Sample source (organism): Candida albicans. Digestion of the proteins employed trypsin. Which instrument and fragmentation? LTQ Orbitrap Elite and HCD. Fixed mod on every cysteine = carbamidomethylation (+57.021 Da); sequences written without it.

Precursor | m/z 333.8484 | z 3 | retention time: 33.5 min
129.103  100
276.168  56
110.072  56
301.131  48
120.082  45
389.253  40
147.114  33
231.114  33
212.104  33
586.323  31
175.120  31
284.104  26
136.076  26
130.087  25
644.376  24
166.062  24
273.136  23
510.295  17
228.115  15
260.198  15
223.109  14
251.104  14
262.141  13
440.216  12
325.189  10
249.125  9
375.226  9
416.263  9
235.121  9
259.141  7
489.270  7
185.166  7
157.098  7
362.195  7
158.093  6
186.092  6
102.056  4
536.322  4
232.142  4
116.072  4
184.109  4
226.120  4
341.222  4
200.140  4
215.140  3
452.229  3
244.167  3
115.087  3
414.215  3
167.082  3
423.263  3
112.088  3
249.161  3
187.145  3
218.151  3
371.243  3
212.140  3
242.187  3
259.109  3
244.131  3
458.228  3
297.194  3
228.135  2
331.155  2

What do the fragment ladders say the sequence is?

A precursor at m/z 333.8484 with charge 3+ means a neutral mass of 998.523 Da.

y ladder, read from the C-terminal end, beginning with water plus a proton (19.018):
y1 147.114: +128.096 = K
y2 262.141: +115.027 = D
y3 375.226: +113.085 = L/I
y4 489.270: +114.044 = N
y5 586.323: +97.053 = P
MH+ exceeds the last y ion by 413.21, corresponding to a stretch of undetermined residues

Sequence with mass gaps: [413.21 Da]PNLDK. L stands for leucine or isoleucine, which have the same mass.

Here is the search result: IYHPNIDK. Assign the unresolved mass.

413.21: IYH, 413.206 by calculation
Total: 998.519 Da calculated, 998.523 Da from the precursor.

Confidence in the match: near certain, 99%
What each peak is:
- y1-H2O, 129.103
- H immonium, 110.072
- y1, 147.114
- y5, 586.323
- Y immonium, 136.076
- y1-NH3, 130.087
- y2, 262.141
- PNID internal, 440.216
- PNI internal, 325.189
- y3, 375.226
- y4, 489.270
- y6++, 362.195
- b3, 414.215
- a2, 249.161
- y2-H2O, 244.131